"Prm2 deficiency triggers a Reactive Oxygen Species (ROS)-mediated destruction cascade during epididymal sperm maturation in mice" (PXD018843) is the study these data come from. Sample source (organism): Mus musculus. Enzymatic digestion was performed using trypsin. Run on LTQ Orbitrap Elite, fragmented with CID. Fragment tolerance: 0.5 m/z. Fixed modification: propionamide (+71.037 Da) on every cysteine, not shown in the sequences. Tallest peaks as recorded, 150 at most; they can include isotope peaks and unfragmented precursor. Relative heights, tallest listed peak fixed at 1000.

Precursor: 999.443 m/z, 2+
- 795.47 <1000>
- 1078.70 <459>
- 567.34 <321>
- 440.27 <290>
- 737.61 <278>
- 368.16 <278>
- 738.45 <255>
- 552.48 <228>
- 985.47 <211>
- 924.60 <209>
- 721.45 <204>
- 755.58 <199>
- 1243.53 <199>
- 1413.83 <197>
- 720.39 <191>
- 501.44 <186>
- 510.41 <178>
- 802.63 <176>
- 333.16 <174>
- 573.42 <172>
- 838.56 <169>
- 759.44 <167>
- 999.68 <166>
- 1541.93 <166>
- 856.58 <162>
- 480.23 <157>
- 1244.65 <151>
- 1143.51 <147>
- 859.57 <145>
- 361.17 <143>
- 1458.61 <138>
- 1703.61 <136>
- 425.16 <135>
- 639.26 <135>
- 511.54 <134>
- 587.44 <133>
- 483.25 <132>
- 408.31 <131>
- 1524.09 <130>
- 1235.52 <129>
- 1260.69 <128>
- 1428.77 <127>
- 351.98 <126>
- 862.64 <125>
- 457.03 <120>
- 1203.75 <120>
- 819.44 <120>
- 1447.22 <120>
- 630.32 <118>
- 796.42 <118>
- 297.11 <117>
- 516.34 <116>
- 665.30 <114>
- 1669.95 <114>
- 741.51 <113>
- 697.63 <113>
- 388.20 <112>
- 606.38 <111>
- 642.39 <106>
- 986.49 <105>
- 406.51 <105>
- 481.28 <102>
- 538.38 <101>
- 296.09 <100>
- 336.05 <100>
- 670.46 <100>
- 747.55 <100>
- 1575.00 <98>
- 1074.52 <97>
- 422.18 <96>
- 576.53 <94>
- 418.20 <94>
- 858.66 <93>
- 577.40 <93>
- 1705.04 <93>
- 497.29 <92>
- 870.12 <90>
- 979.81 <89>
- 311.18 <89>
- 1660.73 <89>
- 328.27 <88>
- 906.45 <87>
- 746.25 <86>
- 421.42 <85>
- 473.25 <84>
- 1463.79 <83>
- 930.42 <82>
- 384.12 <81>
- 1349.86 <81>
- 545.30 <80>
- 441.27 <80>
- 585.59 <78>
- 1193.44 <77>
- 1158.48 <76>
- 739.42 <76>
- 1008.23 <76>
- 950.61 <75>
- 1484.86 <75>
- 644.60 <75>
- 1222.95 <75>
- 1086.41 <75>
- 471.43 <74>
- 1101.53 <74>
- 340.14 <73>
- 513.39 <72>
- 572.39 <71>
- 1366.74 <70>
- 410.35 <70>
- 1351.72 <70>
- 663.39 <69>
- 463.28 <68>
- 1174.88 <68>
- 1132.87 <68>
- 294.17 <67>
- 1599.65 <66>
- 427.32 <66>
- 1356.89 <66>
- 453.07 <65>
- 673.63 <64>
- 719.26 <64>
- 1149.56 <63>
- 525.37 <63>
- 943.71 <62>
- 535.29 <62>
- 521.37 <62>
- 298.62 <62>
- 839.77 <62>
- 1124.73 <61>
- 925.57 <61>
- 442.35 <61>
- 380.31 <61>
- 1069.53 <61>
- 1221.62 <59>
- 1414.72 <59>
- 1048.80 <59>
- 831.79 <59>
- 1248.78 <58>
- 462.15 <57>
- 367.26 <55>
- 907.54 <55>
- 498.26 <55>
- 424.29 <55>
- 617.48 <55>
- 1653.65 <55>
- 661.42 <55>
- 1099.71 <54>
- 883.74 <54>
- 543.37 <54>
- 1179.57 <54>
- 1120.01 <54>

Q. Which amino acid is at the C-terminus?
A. Phenylalanine [F].

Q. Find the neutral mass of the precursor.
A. Taking the proton mass 1.00728 off the m/z and then multiplying by 2 gives 1996.871 Da.

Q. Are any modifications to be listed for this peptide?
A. Affirmative: oxidation on M10.

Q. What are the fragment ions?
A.
424.29 → y3
552.48 → y4
795.47 → y7
924.60 → y8
1356.89 → y12
1413.83 → y13
1484.86 → y14
1541.93 → y15
1669.95 → y16
585.59 → b6
642.39 → b7
755.58 → b8
856.58 → b9
1203.75 → b12
1260.69 → b13
1575.00 → b16
663.39 → y5-H2O
721.45 → y6-NH3
1124.73 → y10-H2O
440.27 → b4-NH3
497.29 → b5-NH3
567.34 → b6-H2O
737.61 → b8-H2O
838.56 → b9-H2O
1428.77 → b15-H2O
441.27 → b4-NH3 M+1
796.42 → y7 M+1
925.57 → y8 M+1
1414.72 → y13 M+1

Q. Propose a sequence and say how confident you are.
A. {"AEQQGAGLTM(+15.99)AEGGEKEEF": "secure"}

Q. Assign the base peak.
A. That's y7 at m/z 795.47, in other words the last 7 residues (GGEKEEF), charge 1+.

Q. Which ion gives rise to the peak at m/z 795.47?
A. Assignment for m/z 795.47: y7, i.e. the last 7 residues (GGEKEEF), charge 1+.

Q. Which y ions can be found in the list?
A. y3, y4, y7, y8, y12, y13, y14, y15 and y16.

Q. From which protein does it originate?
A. Isoform 2 of Triosephosphate isomerase (Tpi1, P17751-2), residues 5 to 23.